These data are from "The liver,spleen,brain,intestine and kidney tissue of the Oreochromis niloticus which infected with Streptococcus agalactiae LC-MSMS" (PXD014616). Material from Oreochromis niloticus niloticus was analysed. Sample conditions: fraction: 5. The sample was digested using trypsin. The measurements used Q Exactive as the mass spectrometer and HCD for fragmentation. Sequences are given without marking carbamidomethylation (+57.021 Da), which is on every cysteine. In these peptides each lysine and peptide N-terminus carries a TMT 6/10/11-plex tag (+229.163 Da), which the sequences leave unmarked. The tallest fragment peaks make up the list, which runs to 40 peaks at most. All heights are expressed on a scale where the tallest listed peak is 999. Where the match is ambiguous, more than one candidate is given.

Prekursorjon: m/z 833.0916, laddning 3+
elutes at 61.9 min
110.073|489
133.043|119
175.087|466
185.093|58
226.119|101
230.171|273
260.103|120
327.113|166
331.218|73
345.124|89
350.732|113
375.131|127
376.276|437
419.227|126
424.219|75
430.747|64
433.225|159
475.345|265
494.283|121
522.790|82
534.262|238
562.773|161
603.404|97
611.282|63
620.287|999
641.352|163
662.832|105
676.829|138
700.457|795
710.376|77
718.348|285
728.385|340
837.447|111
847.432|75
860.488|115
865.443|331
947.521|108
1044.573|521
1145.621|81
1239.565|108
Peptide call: TYFSHW(ox)GDLTPSCPQVK
Est. probability: 90%
Modified residues: oxidation on W6
Monoisotopic mass: 2496.2513 Da
Bonds covered: 16 of 16
Protein's organism: Oreochromis niloticus
Observed mass: 2496.253 Da
Order not fixed by the main ion series: none
Ions assigned: imm(H) (110.073), imm(C(cam)) (133.043), internal PS (185.093), internal PQ (226.119), tag ion (230.171), internal W(ox)G (260.103), internal PSC-H2O (327.113), b1 (331.218), internal PSC (345.124), y4^2+ (350.732), internal W(ox)GD (375.131), y1 (376.276), b5-H2O^2+ (424.219), y5^2+ (430.747), b5^2+ (433.225), y2 (475.345), b2 (494.283), y7^2+ (522.790), b6^2+ (534.262), b7^2+ (562.773), y3 (603.404), b8-H2O^2+ (611.282), b8^2+ (620.287), b3 (641.352), b9^2+ (676.829), y4 (700.457), b4-H2O (710.376), b10-H2O^2+ (718.348), b4 (728.385), a5 (837.447), b5-H2O (847.432), y5 (860.488), b5 (865.443), y6 (947.521), y7 (1044.573), y8 (1145.621), b8 (1239.565)